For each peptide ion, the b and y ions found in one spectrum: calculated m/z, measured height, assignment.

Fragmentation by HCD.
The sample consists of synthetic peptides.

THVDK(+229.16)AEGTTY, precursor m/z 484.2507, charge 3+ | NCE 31
-----
[182.08, 1.00] = y1,
[239.11, 0.88] = b2,
[283.13, 0.33] = y2,
[338.18, 0.23] = b3,
[405.74, 0.19] = b5 2+,
[441.26, 0.29] = b6 2+,
[453.21, 0.07] = b4,
[505.78, 0.34] = b7 2+,
[534.29, 0.26] = b8 2+,
[584.81, 0.24] = b9 2+,
[635.34, 0.13] = b10 2+,
[881.50, 0.03] = b6
-----

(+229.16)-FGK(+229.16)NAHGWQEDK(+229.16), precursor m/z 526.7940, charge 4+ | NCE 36
-----
[246.15, 0.03] = y2 2+,
[371.89, 0.26] = b6 3+,
[374.71, 0.01] = y4 2+,
[376.28, 0.60] = y1,
[377.24, 0.02] = b1,
[390.90, 0.41] = b7 3+,
[396.26, 0.06] = b3 2+,
[452.92, 0.14] = b8 3+,
[453.28, 0.23] = b4 2+,
[488.80, 1.00] = b5 2+,
[491.30, 0.50] = y2,
[495.61, 0.18] = b9 3+,
[538.62, 0.03] = b10 3+,
[557.33, 0.53] = b6 2+,
[576.97, 0.02] = b11 3+,
[585.84, 0.71] = b7 2+,
[620.35, 0.68] = y3,
[678.88, 0.15] = b8 2+,
[742.91, 0.03] = b9 2+,
[748.40, 0.40] = y4,
[934.48, 0.06] = y5,
[976.60, 0.03] = b5,
[991.50, 0.10] = y6
-----

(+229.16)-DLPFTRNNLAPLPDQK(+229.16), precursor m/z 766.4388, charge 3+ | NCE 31
-----
[345.20, 0.50] = b1,
[358.71, 0.38] = y4 2+,
[376.28, 0.25] = y1,
[458.28, 0.38] = b2,
[463.78, 0.12] = y6 2+,
[504.33, 1.00] = y2,
[650.86, 0.25] = b9 2+,
[686.38, 0.75] = b10 2+,
[716.41, 1.00] = y4,
[734.91, 0.25] = b11 2+,
[791.45, 0.50] = b12 2+,
[897.49, 1.00] = b14 2+,
[920.52, 0.50] = y14 2+,
[926.55, 0.62] = y6,
[977.06, 0.38] = y15 2+,
[997.59, 0.12] = y7,
[1371.76, 0.12] = b10
-----